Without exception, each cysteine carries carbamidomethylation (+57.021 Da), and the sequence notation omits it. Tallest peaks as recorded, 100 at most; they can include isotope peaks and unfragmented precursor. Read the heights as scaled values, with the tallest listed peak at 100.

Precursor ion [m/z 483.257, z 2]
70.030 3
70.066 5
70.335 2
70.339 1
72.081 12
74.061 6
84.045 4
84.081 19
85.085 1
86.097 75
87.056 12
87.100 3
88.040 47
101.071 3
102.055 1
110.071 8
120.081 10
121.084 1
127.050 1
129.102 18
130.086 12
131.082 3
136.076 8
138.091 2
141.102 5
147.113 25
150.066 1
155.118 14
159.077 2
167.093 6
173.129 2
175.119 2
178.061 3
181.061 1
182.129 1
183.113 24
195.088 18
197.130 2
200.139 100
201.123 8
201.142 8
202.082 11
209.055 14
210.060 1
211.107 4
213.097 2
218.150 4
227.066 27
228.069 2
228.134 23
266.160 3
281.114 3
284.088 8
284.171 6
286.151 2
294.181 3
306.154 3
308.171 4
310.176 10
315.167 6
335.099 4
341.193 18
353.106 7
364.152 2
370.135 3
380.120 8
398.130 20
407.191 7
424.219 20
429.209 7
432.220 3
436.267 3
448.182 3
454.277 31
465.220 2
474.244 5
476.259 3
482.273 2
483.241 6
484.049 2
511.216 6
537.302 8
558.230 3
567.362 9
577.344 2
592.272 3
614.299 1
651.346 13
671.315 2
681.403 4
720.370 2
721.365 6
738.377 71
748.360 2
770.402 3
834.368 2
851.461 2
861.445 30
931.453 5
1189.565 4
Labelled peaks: Imm-K-NH3 (84.08), Imm-K-NH3 M+1 (85.09), Imm-L/I (86.10), a1 (87.06), Imm-L/I M+1 (87.10), y1-H2O (129.10), y1-NH3 (130.09), Imm-Y (136.08), y1 (147.11), int(LS-CO) (173.13), int(LS-H2O) (183.11), a2 (200.14), int(LS) (201.12), a2 M+1 (201.14), int(SN) (202.08), b2-NH3 (211.11), b2 (228.13), y2 (310.18), b3 (315.17), y3-NH3 (407.19), y3 (424.22), b4 (429.21), y4 (537.30), y5 (651.35), y6-H2O (720.37), y6 (738.38), y7 (851.46)
Peptide: NLSNINYK
Probability: 0.99
PTMs: none; Explained intensity: 52%; Bond coverage: 7 of 7; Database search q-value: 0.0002; Protein: Type 9 secretion system plug protein N-terminal domain-containing protein (SAMN05444388_101146, A0A1M5FX00); Position in protein: 168-175; Taxon: Flavobacterium johnsoniae; Measured neutral mass: 964.499 Da

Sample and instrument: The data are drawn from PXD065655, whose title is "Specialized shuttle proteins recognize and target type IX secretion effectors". Derived from Flavobacterium johnsoniae. The protein sample was treated with trypsin for digestion. Instrument of acquisition: Q Exactive Plus. Fragment peaks have been charge-reduced to 1+ wherever their charge could be determined.